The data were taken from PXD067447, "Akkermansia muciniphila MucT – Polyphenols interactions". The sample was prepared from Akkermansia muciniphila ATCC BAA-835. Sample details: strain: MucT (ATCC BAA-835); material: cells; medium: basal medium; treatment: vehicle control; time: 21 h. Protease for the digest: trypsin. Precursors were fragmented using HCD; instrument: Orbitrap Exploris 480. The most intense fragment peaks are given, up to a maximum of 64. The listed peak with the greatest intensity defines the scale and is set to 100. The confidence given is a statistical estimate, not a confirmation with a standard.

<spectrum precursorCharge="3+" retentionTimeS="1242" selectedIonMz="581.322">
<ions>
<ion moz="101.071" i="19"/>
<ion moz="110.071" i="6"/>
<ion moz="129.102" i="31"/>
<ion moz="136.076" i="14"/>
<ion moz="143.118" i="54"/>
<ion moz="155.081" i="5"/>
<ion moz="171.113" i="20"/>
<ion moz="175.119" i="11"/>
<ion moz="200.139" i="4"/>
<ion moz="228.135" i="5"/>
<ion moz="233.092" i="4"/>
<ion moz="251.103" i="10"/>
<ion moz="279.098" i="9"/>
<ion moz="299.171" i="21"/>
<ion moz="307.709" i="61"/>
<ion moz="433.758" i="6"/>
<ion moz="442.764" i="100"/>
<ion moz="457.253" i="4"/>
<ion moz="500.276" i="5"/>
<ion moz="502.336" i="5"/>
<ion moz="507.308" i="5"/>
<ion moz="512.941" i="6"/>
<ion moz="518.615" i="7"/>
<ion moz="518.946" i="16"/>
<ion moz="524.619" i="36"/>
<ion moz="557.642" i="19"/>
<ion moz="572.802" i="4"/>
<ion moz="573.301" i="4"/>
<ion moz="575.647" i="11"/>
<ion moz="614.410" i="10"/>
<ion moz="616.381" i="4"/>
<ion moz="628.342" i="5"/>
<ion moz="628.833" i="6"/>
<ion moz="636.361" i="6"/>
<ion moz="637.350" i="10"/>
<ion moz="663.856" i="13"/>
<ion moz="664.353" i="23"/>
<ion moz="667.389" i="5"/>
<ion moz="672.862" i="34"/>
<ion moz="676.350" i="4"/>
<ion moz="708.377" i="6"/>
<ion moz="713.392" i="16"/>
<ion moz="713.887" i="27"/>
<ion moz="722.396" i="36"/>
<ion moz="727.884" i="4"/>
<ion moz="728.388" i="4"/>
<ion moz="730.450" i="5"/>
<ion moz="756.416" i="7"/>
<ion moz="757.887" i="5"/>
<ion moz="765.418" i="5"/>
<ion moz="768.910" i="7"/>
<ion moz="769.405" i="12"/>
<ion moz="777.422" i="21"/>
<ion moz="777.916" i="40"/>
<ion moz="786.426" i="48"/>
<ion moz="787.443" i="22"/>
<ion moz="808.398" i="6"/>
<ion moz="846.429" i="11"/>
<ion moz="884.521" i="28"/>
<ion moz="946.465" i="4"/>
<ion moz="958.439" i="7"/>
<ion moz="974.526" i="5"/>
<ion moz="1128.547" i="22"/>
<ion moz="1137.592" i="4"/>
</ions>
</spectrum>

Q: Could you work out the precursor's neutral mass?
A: By the relation M = (m/z − 1.00728) × 3, M is 1740.944 Da.

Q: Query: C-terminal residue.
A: Residue: arginine (R).

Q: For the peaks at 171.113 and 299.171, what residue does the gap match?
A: The gap comes to 128.058. The residue that fits is glutamine (Q), residue mass 128.059.

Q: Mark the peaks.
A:
* 175.119 = y(1) +R
* 614.410 = y(5)
* 307.709 = y(5)^2
* 637.350 = y(11)^2
* 672.862 = y(12)^2 +A
* 722.396 = y(13)^2 +V
* 786.426 = y(14)^2 +Q
* 524.619 = y(14)^3
* 557.642 = y(15)^3 +V
* 171.113 = b(2) +AV
* 299.171 = b(3) +Q
* 1128.547 = b(11)
* 727.884 = b(14)^2 +GIR
* 628.342 = y(11)-18^2
* 628.833 = y(11)-17^2
* 663.856 = y(12)-18^2
* 664.353 = y(12)-17^2
* 713.392 = y(13)-18^2
* 713.887 = y(13)-17^2
* 777.422 = y(14)-18^2
* 777.916 = y(14)-17^2
* 143.118 = a(2)
* 575.647 = precursor-17^3
* 200.139 = internal VQ-28
* 228.135 = internal VQ
* 101.071 = Imm-Q
* 728.388 = b(14)^2 isotope

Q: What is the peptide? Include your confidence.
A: AVQVAMERGADGIRIR, secure
Further peaks fit a co-eluting peptide: KTYDVYKDDTLLNR, charge 3, m/z 581.97; its peaks: y(5) 616.381, y(7) 846.429, y(8) 974.526, y(9) 1137.592